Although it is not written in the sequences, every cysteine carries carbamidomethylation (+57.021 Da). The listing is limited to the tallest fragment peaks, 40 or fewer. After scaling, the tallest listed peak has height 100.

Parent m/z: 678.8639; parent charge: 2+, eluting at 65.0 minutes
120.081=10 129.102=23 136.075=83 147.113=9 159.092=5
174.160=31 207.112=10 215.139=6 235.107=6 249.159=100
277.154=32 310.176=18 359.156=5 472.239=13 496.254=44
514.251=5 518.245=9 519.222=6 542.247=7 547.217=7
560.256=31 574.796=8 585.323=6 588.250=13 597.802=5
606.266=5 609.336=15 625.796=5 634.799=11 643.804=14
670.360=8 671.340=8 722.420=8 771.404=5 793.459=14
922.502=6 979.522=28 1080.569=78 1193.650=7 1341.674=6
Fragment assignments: 147.113 y1 | 310.176 y2 | 496.254 y3 | 609.336 y4 | 722.420 y5 | 793.459 y6 | 922.502 y7 | 979.522 y8 | 1080.569 y9 | 1193.650 y10 | 277.154 b2 | 129.102 y1-H2O | 249.159 a2 | 215.139 LT internal | 359.156 TGEA internal | 136.075 imm Y | 159.092 imm W
Likeliest peptide: YLTGEALIWYK
Match probability: 0.99
Molecular formula: C67H97N13O17
Error: +0.5 ppm
Intensity explained: 68%
Backbone bonds with an ion: 10 of 10
Species: Candida albicans

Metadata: Taxon: Candida albicans. Proteomic identification of proteins carried by extracellular vesicles isolated from 48-h biofilms of Candida albicans, used to study the vesicles' roles in caspofungin tolerance, biofilm detachment and proteolytic activity. The deposited run covers vesicles from strain SC5314. Digested with trypsin. Run on Q Exactive HF.